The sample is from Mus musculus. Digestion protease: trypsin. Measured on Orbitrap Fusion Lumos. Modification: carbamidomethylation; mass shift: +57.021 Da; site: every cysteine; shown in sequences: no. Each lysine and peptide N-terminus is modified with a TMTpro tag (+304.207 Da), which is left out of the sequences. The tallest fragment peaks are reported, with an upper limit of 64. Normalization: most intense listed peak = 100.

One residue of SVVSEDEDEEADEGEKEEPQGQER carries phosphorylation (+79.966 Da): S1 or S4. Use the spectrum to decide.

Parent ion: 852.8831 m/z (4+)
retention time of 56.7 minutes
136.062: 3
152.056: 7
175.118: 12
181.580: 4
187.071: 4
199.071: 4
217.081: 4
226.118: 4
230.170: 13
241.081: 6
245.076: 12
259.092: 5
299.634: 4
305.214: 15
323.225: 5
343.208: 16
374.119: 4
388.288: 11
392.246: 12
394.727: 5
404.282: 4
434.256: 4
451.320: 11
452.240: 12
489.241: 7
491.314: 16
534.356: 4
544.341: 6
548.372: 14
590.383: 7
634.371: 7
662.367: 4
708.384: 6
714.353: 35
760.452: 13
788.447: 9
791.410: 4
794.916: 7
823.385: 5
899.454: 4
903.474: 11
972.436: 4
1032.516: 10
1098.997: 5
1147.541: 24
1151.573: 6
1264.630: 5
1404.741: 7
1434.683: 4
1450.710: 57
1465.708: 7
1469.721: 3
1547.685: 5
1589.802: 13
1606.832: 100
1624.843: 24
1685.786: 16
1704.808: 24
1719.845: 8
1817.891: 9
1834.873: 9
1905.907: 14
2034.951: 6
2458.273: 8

Site: S4. Peptide: SVVS[Phospho]EDEDEEADEGEKEEPQGQER. There is a fit between b1 at 392.246, b2 at 491.314 and b3 at 590.383 and S4, and none between b1 at 392.246, b2 at 491.314 and b3 at 590.383 and S1.

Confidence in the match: high, 99%
Annotation: 175.118 y1 | 489.241 y4 | 714.353 y6 | 972.436 y8 | 1404.741 y9 | 1719.845 y12 | 1834.873 y13 | 1905.907 y14 | 2034.951 y15 | 392.246 b1 | 491.314 b2 | 590.383 b3 | 788.447 b5-H3PO4 | 903.474 b6-H3PO4 | 1032.516 b7-H3PO4 | 1147.541 b8-H3PO4 | 374.119 int(EDE) | 305.214 whole tag